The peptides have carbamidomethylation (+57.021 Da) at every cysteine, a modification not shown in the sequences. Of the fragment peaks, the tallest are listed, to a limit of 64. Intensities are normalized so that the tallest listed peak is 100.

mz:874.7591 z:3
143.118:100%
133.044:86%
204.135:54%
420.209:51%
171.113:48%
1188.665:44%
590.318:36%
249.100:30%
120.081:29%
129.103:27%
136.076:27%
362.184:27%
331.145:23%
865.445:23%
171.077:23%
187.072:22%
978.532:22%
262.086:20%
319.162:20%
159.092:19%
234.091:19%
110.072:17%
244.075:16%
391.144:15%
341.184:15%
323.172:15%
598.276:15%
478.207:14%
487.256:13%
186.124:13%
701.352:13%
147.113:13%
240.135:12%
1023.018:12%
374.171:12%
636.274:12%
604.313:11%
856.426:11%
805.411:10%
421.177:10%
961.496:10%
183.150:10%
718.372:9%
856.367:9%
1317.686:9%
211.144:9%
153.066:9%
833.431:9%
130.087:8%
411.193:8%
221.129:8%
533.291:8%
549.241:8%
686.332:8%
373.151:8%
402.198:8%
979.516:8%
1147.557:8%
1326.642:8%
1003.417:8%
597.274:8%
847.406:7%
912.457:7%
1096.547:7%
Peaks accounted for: 147.113 [y1+ +K], 204.135 [y2+ +G], 319.162 [y3+ +D], 420.209 [y4+ +T], 533.291 [y5+ +I], 590.318 [y6+ +G], 718.372 [y7+ +Q], 865.445 [y8+ +F], 978.532 [y9+ +L], 1188.665 [y11+ +PI], 1317.686 [y12+ +E], 833.431 [y16++], 912.457 [y18++ +SA], 171.113 [b2+ +AV], 331.145 [b3+ +C], 636.274 [b6+ +TFG], 129.103 [y1-H2O+], 130.087 [y1-NH3+], 186.124 [y2-H2O+], 402.198 [y4-H2O+], 701.352 [y7-NH3+], 961.496 [y9-NH3+], 143.118 [a2+], 183.150 [internal PI-CO], 211.144 [internal PI], 234.091 [internal CT-CO], 244.075 [internal CT-H2O], 262.086 [internal CT], 110.072 [immonium H], 120.081 [immonium F], 133.044 [immonium C(cam)], 136.076 [immonium Y]
First choice: AVCTFGYSAGPGHEPILFQGITDGK
How sure: 99%
Modified residues: only the fixed ones | Formula: C118H176N30O36S | Calculated mass: 2621.2584 Da | Precursor mass error: -1.1 ppm | Intensity explained: 67% | Bonds covered: 16 of 24 | Protein match: Inosine triphosphate pyrophosphatase (B20D17.150, Q1K4R6) | Location: 113-137 | Taxon: Neurospora crassa | Precursor neutral mass: 2621.255 Da

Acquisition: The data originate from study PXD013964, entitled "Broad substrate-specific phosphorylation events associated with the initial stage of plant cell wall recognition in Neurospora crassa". The sample analysed here came from Neurospora crassa. Proteins were subjected to digestion with trypsin. Instrument of acquisition: Q Exactive.